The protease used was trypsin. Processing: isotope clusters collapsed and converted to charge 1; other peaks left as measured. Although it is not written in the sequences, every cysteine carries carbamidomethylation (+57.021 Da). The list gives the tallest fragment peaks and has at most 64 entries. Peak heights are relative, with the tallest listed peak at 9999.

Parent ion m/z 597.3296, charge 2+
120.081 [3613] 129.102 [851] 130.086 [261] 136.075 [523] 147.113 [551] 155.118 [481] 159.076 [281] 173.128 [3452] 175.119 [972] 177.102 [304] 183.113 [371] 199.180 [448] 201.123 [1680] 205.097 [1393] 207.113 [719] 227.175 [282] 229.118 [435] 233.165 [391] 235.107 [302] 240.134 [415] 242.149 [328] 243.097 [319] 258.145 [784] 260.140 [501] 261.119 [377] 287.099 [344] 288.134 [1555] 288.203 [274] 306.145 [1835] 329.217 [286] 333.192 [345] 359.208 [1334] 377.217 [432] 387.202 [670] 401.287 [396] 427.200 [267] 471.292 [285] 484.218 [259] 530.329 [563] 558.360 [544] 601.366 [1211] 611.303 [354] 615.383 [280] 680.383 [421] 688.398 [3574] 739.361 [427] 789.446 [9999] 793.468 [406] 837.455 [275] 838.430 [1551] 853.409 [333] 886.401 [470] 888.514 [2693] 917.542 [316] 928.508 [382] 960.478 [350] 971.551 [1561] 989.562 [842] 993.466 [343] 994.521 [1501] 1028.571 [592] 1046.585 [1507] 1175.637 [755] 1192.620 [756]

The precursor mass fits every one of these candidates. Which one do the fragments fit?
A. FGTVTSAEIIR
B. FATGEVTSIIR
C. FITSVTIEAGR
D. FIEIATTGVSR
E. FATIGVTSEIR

The peptide is FGTVTSAEIIR (A).

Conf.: 0.99
Annotation: 120.08: imm. F | 159.08: int(GT) | 173.13: int(TV-CO) | 175.12: y1 | 177.10: a2 | 183.11: int(TV-H2O) | 199.18: int(II-CO) | 201.12: int(TV) | 205.10: b2 | 227.18: int(II) | 240.13: int(GTV-H2O) | 258.15: int(GTV) | 288.13: b3-H2O | 288.20: y2 | 306.15: b3 | 387.20: b4-H2O | 401.29: y3 | 530.33: y4 | 601.37: y5 | 688.40: y6 | 789.45: y7 | 888.51: y8 | 971.55: y9-H2O | 989.56: y9 | 1028.57: y10-H2O | 1046.59: y10